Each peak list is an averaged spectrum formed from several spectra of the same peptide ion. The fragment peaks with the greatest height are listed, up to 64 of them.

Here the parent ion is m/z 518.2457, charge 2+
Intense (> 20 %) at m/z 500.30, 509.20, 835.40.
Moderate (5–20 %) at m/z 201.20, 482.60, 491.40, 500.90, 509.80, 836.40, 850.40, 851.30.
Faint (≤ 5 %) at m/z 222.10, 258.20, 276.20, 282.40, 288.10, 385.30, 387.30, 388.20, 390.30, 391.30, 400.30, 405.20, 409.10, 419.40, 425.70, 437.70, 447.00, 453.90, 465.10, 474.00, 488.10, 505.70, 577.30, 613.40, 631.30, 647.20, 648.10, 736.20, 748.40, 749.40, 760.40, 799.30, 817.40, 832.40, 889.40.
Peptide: AESTEIEEK [confident, 99%]
PTMs: none | Molecular formula: C42H70N10O20 | Monoisotopic mass: 1034.4768 Da | Source protein: NuA4 acetyltransferase complex subunit Tra2 (tra2, Q10064) | Order not fixed by the main ion series: E5-I6
Fragment ions: 201.20 b2; 258.20 y2-H2O; 276.20 y2; 288.10 b3; 387.30 y3-H2O; 405.20 y3; 482.60 y8^2; 500.30 b5-H2O or y4-H2O; 509.20 precursor-H2O^2; 631.30 b6; 647.20 y5; 648.10 y5 isotope; 748.40 y6; 749.40 y6 isotope; 817.40 y7-H2O; 835.40 y7; 836.40 y7 isotope; 889.40 b8

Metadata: Organism(s): Schizosaccharomyces pombe. Fragmentation was carried out by CID. Fragment m/z values are accurate only to about 0.5.